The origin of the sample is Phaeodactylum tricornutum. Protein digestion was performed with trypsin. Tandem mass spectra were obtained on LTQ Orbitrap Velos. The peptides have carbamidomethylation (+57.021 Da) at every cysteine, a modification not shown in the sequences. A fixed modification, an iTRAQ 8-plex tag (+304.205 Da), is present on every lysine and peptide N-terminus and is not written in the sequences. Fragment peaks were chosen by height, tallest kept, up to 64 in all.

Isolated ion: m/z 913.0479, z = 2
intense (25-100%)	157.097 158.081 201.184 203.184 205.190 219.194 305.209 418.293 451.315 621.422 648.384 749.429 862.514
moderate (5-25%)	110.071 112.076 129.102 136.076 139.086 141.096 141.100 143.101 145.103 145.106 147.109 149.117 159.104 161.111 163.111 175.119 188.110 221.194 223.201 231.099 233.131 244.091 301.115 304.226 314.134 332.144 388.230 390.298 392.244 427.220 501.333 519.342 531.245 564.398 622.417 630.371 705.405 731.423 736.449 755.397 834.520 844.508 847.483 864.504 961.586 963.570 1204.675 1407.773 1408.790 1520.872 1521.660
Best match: ITETIVQDGLK (0.99)
Modifications: only the fixed ones | Calculated mass: 1824.0818 Da | Precursor error: -0.3 ppm | Cleavages seen: 10 of 10 | Precursor neutral mass: 1824.081 Da | Order taken from the database: none
Peak assignments: 301.12 [internal QDG], 305.21 [whole tag], 314.13 [internal TET-H2O], 332.14 [internal TET], 390.30 [a1], 418.29 [b1], 451.32 [y1], 501.33 [b2-H2O], 519.34 [b2], 564.40 [y2], 621.42 [y3], 630.37 [b3-H2O], 648.38 [b3], 731.42 [b4-H2O], 736.45 [y4], 749.43 [b4], 834.52 [a5], 844.51 [b5-H2O], 847.48 [y5-NH3], 862.51 [b5], 864.50 [y5], 961.59 [b6], 963.57 [y6], 1204.68 [b8]